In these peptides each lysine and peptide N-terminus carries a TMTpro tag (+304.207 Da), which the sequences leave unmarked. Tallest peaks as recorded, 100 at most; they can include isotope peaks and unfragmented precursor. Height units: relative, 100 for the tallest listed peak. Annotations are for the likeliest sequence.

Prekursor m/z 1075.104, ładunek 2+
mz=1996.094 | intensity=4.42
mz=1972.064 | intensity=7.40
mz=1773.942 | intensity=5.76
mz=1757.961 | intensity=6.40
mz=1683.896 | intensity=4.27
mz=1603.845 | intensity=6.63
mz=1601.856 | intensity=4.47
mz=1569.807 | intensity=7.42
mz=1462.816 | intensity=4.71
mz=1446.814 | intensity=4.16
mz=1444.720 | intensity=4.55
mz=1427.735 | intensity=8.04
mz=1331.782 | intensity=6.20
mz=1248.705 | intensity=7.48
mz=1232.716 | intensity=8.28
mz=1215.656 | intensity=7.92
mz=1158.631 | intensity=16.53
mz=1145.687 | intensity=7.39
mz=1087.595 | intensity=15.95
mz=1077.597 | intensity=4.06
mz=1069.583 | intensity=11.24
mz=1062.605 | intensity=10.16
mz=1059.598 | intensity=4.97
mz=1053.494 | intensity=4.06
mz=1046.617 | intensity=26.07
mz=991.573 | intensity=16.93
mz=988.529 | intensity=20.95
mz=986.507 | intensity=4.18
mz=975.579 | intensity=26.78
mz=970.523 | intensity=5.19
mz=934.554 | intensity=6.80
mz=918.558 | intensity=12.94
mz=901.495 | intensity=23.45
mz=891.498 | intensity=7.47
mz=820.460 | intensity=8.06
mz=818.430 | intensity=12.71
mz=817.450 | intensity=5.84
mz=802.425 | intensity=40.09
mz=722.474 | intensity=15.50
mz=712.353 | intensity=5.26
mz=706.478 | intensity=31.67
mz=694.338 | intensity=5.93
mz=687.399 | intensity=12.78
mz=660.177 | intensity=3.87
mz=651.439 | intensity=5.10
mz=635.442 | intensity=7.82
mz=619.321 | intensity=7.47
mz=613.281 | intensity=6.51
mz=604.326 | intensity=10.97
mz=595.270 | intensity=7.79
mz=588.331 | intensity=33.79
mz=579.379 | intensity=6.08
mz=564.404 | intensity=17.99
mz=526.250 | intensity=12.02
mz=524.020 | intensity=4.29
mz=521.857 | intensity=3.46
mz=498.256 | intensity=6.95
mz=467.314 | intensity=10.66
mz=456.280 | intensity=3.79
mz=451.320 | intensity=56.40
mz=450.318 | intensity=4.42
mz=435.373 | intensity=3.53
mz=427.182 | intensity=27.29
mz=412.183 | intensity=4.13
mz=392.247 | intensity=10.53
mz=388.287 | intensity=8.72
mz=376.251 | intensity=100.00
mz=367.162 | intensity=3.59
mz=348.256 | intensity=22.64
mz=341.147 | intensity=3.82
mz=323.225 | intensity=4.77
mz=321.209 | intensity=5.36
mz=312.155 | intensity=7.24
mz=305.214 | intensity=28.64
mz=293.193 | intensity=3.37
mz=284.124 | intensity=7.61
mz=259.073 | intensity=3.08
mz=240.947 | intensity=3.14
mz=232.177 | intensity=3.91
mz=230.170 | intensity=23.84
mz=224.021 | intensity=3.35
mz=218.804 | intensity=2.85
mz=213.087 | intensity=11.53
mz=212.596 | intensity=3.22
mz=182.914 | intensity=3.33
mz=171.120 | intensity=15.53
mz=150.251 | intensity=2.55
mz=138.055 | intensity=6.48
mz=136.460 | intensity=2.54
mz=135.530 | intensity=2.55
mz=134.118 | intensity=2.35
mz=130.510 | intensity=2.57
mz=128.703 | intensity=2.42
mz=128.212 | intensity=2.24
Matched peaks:
451.32 → y1 +K
564.40 → y2 +L
635.44 → y3 +A
706.48 → y4 +A
934.55 → y6 +P[Oxidation]D
991.57 → y7 +G
1062.61 → y8 +A
1248.71 → y10 +SV
1462.82 → y12 +DV
1773.94 → y15 +PDV
376.25 → b1 +A
588.33 → b3 +PD
687.40 → b4 +V
802.43 → b5 +D
901.50 → b6 +V
988.53 → b7 +S
1087.60 → b8 +V
1158.63 → b9 +A
1215.66 → b10 +G
970.52 → b7-18
1069.58 → b8-18
348.26 → a1
1059.60 → a8
213.09 → int(PD)
312.16 → int(PDV)
427.18 → int(PDVD)
526.25 → int(PDVDV)
613.28 → int(PDVDVS)
305.21 → cleaved tag
Candidates: {"APDVDVSVAGP[Oxidation]DAALK": "about even"}
Measured neutral mass: 2148.193 Da

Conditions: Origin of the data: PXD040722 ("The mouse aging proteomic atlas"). Species sampled: Mus musculus. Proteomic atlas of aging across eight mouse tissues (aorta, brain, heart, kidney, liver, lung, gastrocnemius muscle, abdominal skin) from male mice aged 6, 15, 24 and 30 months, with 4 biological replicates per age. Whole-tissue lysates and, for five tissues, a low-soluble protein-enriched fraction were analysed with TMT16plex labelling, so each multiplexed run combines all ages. Recorded for this sample: strain: C57BL/6J; genotype: wild type; mixed in run: ages 6, 15, 24 and 30 months. Proteolytic enzyme: trypsin. Spectra from Orbitrap Fusion Lumos.